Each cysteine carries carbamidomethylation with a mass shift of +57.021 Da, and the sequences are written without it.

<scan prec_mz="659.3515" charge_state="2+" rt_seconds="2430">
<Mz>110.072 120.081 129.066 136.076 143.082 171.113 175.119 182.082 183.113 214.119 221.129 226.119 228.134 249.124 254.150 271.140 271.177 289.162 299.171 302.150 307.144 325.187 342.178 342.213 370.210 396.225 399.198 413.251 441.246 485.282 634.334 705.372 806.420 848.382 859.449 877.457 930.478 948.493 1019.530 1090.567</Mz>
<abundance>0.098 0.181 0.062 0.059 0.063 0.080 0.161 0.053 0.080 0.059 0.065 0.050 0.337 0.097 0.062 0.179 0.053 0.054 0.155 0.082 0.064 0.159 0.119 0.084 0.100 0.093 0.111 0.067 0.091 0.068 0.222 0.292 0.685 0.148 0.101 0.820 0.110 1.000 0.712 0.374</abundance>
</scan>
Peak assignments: y1 (175.119), y5 (634.334), y6 (705.372), y7 (806.420), y8 (877.457), y9 (948.493), y10 (1019.530), y11 (1090.567), b2 (129.066), b3 (228.134), b4 (299.171), b5 (370.210), b6 (441.246), y8-H2O (859.449), y9-H2O (930.478), a4 (271.177), a5 (342.213), a6 (413.251), int. AA (143.082), int. AV (171.113), int. AAA (214.119)
Peptide: GAVAAAATATQMVR, very high
Chemical formula: C54H96N18O18S | Theoretical neutral mass: 1316.6871 Da | Share of listed intensity explained: 76% | Cleavages seen: 9 of 13 | Neutral mass: 1316.688 Da

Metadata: In terms of species, the sample is from Schistosoma mansoni. Adult worms perfused from mice at 45 days, fixed in RNAlater, microdissected; sonicated, RapiGest denaturation, reduction/alkylation, trypsin digestion; nano-LC-MS/MS DDA on Q Exactive HF, Orbitrap Fusion (CID/HCD) or Q Exactive (geLC). Sample details: material: esophageal fragment; time: adult, 45 days after mouse infection. Peptides were produced with trypsin as the protease.